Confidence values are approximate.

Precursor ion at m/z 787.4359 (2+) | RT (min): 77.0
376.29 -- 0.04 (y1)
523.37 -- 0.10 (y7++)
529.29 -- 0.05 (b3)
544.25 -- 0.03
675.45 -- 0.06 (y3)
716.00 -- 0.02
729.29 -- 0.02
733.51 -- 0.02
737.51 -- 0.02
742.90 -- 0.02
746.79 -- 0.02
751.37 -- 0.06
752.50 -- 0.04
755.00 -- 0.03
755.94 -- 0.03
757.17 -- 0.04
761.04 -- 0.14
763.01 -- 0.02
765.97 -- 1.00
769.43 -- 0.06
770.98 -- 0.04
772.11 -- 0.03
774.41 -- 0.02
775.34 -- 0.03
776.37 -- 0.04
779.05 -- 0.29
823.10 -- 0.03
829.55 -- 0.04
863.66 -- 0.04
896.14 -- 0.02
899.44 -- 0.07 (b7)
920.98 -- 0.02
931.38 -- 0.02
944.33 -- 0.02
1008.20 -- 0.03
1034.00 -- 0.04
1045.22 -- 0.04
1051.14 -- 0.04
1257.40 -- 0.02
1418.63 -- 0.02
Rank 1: [TMT6plex]-SPDTGPDWLK[TMT6plex] - 95%
Modifications: a TMT 6/10/11-plex tag on the N-terminus and a TMT 6/10/11-plex tag on K10
Chemical formula: C66[13C]8H114N14[15N]2O21
Theoretical neutral mass: 1572.8554 Da
Error: +1.2 ppm
Bonds covered: 3 of 9
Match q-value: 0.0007
Source protein: Histone-lysine N-methyltransferase 2D (KMT2D, O14686)
Species: Homo sapiens

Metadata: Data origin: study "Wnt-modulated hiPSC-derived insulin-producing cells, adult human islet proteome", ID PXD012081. The sample analysed here came from Homo sapiens. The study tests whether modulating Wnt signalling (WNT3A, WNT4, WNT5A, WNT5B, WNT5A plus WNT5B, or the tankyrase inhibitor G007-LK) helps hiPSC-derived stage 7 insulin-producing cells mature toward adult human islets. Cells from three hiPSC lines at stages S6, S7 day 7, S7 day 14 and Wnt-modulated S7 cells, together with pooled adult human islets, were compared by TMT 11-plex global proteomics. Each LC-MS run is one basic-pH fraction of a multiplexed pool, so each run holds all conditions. Experimental condition: run type: fraction series; material: hiPSC-derived pancreatic endocrine cells and adult pancreatic islets (mixed in TMT pool); extract: basic pH reversed-phase peptide fraction. Protease used: trypsin. Instrument = Orbitrap Fusion; fragmentation = CID. The fragment scans are low resolution (about ±0.5 m/z).